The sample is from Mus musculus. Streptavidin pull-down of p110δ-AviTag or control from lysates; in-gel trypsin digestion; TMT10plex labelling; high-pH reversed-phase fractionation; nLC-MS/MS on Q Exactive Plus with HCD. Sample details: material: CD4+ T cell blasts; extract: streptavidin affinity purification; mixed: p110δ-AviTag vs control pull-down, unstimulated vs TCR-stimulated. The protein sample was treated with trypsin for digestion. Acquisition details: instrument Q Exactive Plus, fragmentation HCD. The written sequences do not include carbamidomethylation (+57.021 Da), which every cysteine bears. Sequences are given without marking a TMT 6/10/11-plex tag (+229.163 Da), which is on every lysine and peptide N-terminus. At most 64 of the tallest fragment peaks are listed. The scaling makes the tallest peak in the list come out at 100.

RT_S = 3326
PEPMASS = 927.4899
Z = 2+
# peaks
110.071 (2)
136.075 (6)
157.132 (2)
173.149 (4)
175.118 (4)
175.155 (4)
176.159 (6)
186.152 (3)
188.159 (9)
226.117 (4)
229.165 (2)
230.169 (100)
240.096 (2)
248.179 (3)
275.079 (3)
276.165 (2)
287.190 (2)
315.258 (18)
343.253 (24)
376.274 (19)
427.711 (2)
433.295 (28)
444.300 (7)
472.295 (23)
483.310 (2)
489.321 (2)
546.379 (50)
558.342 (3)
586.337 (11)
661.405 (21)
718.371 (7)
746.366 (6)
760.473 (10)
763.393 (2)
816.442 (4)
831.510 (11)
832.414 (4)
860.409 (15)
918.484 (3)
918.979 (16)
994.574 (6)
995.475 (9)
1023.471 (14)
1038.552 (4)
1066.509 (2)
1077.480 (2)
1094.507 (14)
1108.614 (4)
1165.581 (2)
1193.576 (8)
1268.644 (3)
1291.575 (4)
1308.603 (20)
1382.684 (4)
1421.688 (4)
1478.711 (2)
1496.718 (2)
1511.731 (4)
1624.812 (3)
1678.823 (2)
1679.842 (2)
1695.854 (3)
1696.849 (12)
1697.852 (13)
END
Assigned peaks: {"y1": 376.274, "y2": 433.295, "y3": 546.379, "y4": 661.405, "y5": 760.473, "y6": 831.510, "y7": 994.574, "y8": 1108.614, "y9": 1268.644, "y10": 1382.684, "y11": 1511.731, "b1": 343.253, "b2": 472.295, "b3": 586.337, "b4": 746.366, "b5": 860.409, "b6": 1023.471, "b7": 1094.507, "b8": 1193.576, "b9": 1308.603, "b10": 1421.688, "b11": 1478.711, "b7-NH3": 1077.480, "b9-NH3": 1291.575, "a1": 315.258, "a2": 444.300, "a3": 558.342, "a4": 718.371, "a5": 832.414, "a6": 995.475, "a7": 1066.509, "a8": 1165.581, "parent-H2O²⁺": 918.484, "parent-NH3²⁺": 918.979, "int. NC": 275.079, "imm. Y": 136.075, "intact tag": 230.169}
Peptide call: LENCNYAVDLGK
Reliability: 99%
Modified residues: only the fixed ones; Molecular formula: C75[13C]8H134N18[15N]2O25S; Calculated monoisotopic mass: 1852.9759 Da; Matched intensity: 83%; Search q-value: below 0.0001; Protein: Plastin-2 (Lcp1, Q61233); Species: Mus musculus; Neutral mass: 1852.965 Da; Residues whose order the peaks leave open: none